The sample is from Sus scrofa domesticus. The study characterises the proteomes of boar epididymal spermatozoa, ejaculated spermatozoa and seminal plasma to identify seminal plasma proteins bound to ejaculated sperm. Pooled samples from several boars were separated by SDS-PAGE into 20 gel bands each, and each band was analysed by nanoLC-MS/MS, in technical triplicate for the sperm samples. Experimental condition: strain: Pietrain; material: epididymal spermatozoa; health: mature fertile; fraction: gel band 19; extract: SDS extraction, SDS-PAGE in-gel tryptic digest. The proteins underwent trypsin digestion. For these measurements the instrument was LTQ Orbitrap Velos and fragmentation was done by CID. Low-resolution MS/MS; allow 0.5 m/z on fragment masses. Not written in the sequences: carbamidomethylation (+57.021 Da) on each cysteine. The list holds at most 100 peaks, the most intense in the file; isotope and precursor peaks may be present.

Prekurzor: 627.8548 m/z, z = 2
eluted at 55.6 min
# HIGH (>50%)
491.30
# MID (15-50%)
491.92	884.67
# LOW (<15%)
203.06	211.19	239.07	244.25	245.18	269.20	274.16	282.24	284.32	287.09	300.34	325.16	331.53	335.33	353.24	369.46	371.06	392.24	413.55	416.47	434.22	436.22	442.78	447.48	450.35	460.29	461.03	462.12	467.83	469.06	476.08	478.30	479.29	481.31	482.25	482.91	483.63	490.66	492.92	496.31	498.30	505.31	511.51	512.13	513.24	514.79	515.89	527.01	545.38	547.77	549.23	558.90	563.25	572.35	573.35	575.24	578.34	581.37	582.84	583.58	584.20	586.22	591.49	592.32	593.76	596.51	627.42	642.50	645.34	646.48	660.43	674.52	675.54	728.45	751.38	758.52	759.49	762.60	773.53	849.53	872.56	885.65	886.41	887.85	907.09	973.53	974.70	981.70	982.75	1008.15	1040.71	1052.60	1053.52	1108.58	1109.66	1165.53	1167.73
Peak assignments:
b_2 203.06
b_3 274.16
b_4-H2O 353.24
b_4 371.06
y_4 460.29
y_9++ 491.30
y_10++ 527.01
y_5 573.35
b_6 581.37
y_6 674.52
y_8 884.67
y_8 13C 885.65
y_9 981.70
y_9 13C 982.75
y_10 1052.60
y_10 13C 1053.52
b_11 1108.58
b_11 13C 1109.66
Proposed sequence: SDAPPLTLEAIK 0.90
PTMs: none
Molecular formula: C56H95N13O19
Calculated mass: 1253.6867 Da
Share of listed intensity explained: 42%
Bond coverage: 7 of 11
Peptide ends: one end was not made by the enzyme